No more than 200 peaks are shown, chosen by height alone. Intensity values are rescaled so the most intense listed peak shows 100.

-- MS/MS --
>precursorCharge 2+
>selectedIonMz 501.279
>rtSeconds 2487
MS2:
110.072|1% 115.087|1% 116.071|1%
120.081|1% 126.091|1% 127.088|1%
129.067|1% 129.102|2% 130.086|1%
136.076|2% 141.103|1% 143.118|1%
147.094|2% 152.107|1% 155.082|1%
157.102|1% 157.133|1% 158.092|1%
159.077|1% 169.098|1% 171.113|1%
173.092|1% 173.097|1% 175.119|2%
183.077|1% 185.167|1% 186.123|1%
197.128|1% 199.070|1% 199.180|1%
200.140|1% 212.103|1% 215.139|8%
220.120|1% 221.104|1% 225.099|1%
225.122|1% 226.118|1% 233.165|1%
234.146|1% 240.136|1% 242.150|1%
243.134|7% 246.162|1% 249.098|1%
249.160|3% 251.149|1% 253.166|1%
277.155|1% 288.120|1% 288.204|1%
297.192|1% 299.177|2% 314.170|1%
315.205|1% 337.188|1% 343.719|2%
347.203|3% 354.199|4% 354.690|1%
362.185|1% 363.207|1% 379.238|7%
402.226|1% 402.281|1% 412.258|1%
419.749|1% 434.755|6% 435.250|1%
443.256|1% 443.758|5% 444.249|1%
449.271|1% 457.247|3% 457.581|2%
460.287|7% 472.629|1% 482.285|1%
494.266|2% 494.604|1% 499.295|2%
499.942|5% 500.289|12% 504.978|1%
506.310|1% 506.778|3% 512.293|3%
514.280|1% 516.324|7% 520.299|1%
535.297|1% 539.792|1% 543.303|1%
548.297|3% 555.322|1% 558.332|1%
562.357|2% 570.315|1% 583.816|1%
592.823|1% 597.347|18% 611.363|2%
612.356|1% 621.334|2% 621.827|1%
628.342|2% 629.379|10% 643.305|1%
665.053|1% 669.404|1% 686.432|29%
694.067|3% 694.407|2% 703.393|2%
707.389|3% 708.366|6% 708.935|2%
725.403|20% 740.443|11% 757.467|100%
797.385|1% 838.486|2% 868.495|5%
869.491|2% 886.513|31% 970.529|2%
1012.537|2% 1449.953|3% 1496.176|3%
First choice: YLQHLTAR
Est. probability: 99%
Explained intensity: 17%
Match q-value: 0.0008
Species: Mus musculus
Precursor neutral mass: 1000.543 Da
Peptide ends: one end was not made by the enzyme
Residues whose order the peaks leave open: T6-A7
Peak labels: 175.12 is y1 | 347.20 is y3 | 460.29 is y4 | 597.35 is y5 | 299.18 is y5++ | 725.40 is y6 | 363.21 is y6++ | 838.49 is y7 | 419.75 is y7++ | 277.16 is b2 | 158.09 is y1-NH3 | 443.26 is y4-NH3 | 707.39 is y6-H2O | 354.20 is y6-H2O++ | 354.69 is y6-NH3++ | 249.16 is a2 | 110.07 is immonium H | 136.08 is immonium Y

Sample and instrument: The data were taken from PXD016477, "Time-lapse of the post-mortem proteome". The sample derives from Mus musculus. Sample details: strain: CBB6F1; material: mandible (dentary); genotype: wild type; treatment: post-mortem at 21 °C; time: 24 h post-mortem. Enzyme used for proteolysis: trypsin. Instrument for these spectra: Q Exactive.